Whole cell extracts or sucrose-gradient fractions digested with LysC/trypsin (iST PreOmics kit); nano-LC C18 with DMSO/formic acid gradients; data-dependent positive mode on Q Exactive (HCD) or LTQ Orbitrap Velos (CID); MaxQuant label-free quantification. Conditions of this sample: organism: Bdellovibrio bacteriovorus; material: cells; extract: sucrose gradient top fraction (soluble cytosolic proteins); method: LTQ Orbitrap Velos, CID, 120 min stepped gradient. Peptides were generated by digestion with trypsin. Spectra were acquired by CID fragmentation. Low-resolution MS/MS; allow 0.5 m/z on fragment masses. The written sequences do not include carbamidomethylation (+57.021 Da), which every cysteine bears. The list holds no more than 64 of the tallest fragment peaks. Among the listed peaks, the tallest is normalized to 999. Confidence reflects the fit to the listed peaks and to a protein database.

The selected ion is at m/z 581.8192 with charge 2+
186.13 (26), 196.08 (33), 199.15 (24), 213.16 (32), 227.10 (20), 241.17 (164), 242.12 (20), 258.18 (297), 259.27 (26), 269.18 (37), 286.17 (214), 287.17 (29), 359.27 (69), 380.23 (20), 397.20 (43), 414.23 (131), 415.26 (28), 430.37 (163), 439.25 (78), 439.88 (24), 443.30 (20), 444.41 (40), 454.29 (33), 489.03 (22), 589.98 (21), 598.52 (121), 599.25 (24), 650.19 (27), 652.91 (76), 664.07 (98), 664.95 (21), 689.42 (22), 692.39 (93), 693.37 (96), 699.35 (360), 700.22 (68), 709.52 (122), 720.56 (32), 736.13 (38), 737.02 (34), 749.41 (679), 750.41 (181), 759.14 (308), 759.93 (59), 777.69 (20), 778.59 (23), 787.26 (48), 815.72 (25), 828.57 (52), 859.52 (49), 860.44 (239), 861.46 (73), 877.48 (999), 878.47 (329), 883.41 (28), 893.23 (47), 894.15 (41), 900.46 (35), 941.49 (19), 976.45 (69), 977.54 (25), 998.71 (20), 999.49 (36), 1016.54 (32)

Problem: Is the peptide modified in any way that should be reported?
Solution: Negative.

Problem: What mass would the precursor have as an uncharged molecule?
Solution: 1161.624 Da, the result of (m/z minus 1.00728) times 2.

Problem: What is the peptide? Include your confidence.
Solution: WVQGFADLVK
Reliability: very high
Not ruled out: -

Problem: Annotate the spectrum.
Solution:
258.18,a2
286.17,b2
359.27,y3
397.20,b3-NH3
414.23,b3
415.26,b3 M+1
430.37,y8-H2O 2+
439.25,y8 2+
443.30,a4
454.29,b4-NH3
689.42,b6
692.39,y6
749.41,y7
750.41,y7 M+1
787.26,b7-NH3
859.52,y8-H2O
860.44,y8-NH3
861.46,y8-NH3 M+1
877.48,y8
878.47,y8 M+1
900.46,b8-NH3
999.49,b9-NH3
1016.54,b9

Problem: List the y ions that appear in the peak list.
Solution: y3, y6, y7 and y8.